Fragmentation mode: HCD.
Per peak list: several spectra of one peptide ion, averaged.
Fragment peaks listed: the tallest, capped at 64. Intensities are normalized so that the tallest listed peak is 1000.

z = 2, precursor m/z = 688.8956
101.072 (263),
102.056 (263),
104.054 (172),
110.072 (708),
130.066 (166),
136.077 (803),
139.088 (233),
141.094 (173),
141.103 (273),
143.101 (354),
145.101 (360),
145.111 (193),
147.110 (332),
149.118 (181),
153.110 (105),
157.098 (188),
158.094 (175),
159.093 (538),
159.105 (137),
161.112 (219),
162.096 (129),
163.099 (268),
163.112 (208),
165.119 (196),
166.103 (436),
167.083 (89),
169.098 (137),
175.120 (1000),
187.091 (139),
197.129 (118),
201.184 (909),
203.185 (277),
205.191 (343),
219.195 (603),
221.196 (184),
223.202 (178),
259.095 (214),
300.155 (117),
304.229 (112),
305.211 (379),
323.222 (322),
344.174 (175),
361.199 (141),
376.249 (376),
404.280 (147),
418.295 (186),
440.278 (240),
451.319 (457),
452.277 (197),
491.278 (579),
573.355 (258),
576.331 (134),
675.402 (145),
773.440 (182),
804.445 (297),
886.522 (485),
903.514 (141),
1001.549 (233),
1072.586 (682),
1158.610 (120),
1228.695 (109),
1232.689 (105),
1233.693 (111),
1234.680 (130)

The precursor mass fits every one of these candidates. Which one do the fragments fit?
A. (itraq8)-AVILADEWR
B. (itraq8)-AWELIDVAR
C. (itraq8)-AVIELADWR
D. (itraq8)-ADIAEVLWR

Candidate D.

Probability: 0.99
Peak identities:
imm(E)	102.056
y(1)-NH3	158.094
imm(W)	159.093
y(1)	175.120
internal DIA	300.155
cleaved tag	305.211
y(2)-NH3	344.174
y(2)	361.199
b(1)	376.249
b(2)	491.278
y(4)	573.355
b(4)	675.402
y(6)	773.440
b(5)	804.445
y(7)	886.522
b(6)	903.514
y(8)	1001.549